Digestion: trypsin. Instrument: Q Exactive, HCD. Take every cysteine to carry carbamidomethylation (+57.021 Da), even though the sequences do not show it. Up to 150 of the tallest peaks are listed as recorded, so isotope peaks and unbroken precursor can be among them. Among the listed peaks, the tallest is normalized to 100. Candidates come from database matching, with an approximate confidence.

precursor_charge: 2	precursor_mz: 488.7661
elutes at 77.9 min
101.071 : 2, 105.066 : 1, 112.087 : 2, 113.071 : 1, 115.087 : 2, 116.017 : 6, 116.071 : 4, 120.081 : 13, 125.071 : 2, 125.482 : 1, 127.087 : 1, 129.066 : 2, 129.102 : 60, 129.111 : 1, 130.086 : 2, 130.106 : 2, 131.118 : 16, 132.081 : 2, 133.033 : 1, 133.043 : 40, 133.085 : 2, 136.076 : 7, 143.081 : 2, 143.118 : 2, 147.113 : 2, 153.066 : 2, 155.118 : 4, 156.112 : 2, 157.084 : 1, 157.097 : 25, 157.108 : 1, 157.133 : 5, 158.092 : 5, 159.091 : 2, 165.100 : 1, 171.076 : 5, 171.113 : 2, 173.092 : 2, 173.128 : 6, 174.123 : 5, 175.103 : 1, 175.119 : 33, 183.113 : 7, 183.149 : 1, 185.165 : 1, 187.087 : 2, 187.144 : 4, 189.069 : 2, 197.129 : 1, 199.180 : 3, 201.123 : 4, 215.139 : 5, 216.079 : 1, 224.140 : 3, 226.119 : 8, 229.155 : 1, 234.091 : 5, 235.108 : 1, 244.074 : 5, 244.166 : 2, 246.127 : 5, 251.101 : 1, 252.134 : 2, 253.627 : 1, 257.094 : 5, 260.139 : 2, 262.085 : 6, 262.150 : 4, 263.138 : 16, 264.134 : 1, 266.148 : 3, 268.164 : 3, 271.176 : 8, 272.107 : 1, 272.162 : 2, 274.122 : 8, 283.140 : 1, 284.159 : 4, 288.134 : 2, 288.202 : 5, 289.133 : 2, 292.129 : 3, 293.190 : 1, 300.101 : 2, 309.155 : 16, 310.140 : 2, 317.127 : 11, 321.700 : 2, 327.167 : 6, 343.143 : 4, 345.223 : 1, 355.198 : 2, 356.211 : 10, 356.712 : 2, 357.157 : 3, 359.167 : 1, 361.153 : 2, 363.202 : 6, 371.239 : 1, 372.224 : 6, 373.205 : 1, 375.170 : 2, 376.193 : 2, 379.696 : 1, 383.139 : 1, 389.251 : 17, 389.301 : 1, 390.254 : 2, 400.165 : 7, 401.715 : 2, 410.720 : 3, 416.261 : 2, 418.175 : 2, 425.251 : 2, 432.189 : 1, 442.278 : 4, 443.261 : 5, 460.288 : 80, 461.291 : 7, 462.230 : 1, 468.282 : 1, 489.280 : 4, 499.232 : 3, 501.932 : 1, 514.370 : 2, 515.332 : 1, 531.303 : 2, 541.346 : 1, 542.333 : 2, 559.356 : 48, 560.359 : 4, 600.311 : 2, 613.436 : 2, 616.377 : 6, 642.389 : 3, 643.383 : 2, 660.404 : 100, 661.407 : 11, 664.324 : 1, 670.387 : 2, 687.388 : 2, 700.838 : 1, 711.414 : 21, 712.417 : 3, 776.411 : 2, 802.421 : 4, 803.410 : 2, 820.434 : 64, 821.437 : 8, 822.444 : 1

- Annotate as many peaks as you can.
  112.087 [imm R-NH3] | 129.102 [a1] | 130.106 [a1+i] | 133.043 [imm C(cam)] | 143.118 [int. VA-CO] | 157.097 [b1] | 157.108 [y1-H2O] | 158.092 [y1-NH3] | 171.113 [int. VA] | 173.092 [int. AT] | 173.128 [int. TV-CO] | 175.119 [y1] | 183.113 [int. TV-H2O] | 187.144 [int. TL-CO] | 197.129 [int. TL-H2O] | 201.123 [int. TV] | 215.139 [int. TL] | 234.091 [int. CT-CO] | 244.074 [int. CT-H2O] | 262.085 [int. CT] | 271.176 [y2-NH3] | 272.162 [int. TVA] | 288.202 [y2] | 289.133 [a2] | 317.127 [b2] | 321.700 [y6-H2O²⁺] | 343.143 [int. CTV-H2O] | 361.153 [int. CTV] | 371.239 [y3-H2O] | 372.224 [y3-NH3] | 373.205 [int. TVAT] | 389.251 [y3] | 390.254 [y3+i] | 400.165 [b3-H2O] | 401.715 [y7-H2O²⁺] | 410.720 [y7²⁺] | 418.175 [b3] | 432.189 [int. CTVA] | 442.278 [y4-H2O] | 443.261 [y4-NH3] | 460.288 [y4] | 461.291 [y4+i] | 499.232 [b4-H2O] | 541.346 [y5-H2O] | 542.333 [y5-NH3] | 559.356 [y5] | 560.359 [y5+i] | 642.389 [y6-H2O] | 643.383 [y6-NH3] | 660.404 [y6] | 661.407 [y6+i] | 803.410 [y7-NH3] | 820.434 [y7] | 821.437 [y7+i] | 822.444 [y7+2i]

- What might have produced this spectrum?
  [+43.0058]-LCTVATLR, probable

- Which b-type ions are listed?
  b1, b2 and b3.

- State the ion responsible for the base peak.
  It is y6 at m/z 660.404: the last 6 residues (TVATLR), charge 1+.

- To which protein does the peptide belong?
  Albumin (ALB, P02768, Homo sapiens), residues 98 to 105.

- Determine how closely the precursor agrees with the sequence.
  Theoretical m/z = 488.7659, thus error = +0.5 ppm.